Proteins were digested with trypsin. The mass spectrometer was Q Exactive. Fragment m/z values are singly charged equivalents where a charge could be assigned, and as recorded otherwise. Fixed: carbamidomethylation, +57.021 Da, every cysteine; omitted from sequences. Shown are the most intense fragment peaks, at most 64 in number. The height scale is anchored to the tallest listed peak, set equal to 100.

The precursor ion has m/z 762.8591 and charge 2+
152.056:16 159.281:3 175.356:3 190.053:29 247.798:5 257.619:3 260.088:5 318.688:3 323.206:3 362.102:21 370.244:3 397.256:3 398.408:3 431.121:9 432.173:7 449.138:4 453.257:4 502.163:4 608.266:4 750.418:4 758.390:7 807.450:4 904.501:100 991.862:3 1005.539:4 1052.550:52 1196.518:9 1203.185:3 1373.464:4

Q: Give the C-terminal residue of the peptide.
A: Lysine, symbol K.

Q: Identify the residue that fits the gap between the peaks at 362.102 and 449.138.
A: Measured gap 87.036 versus residue mass 87.032: a match to serine (S).

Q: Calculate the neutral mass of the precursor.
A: 1523.704 Da, where the mass equals 2 times (m/z − 1.00728).

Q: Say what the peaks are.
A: 397.256 y3 +HLK, 750.418 y7, 807.450 y8 +G, 904.501 y9 +P, 1005.539 y10 +T, 190.053 b1 +[Acetyl]-M[Oxidation], 362.102 b3 +DG, 449.138 b4 +S, 431.121 b4-H2O, 502.163 b5-H2O, 260.088 int DGS

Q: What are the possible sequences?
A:
1. [Acetyl]-M[Oxidation]DGSATPGPGQAHLK: firm

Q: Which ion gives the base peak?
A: The ion at m/z 904.501 is y9, corresponding to the last 9 residues (PGPGQAHLK), charge 1+.

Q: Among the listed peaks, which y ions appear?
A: y3, y7, y8, y9 and y10.